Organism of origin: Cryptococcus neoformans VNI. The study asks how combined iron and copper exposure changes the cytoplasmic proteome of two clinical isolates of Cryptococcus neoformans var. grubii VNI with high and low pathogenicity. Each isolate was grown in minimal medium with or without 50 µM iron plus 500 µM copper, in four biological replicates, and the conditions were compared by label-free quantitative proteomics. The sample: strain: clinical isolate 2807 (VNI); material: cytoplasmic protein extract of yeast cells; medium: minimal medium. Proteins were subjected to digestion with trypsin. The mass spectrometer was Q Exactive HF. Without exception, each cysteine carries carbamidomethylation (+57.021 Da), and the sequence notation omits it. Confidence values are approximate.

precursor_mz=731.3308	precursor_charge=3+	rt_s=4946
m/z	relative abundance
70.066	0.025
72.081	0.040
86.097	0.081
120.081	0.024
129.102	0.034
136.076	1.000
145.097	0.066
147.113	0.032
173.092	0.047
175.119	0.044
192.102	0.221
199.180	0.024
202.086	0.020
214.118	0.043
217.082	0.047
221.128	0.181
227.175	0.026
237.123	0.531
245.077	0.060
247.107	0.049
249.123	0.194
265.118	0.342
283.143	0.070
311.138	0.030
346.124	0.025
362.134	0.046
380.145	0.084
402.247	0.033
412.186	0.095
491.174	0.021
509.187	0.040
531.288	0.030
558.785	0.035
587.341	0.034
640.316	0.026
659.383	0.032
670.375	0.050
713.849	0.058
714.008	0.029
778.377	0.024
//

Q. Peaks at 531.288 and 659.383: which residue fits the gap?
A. The gap equals 128.095 and corresponds to lysine (K), which has a residue mass of 128.095.

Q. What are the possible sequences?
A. YTDEEQFYNDIDKEVQR
Probability correct: 99%
Alternatives: none found

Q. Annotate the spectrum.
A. V immonium (72.081) | L/I immonium (86.097) | F immonium (120.081) | Y immonium (136.076) | y1 (175.119) | TD internal (217.082) | a2 (237.123) | DE internal (245.077) | b2-H2O (247.107) | b2 (265.118) | FY-CO internal (283.143) | FY internal (311.138) | TDE internal (346.124) | b3-H2O (362.134) | b3 (380.145) | y3 (402.247) | b4-H2O (491.174) | b4 (509.187) | y4 (531.288) | y9++ (558.785) | y10++ (640.316) | y5 (659.383) | y11++ (713.849)

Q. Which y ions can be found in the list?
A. y1, y3, y4, y5, y9, y10 and y11.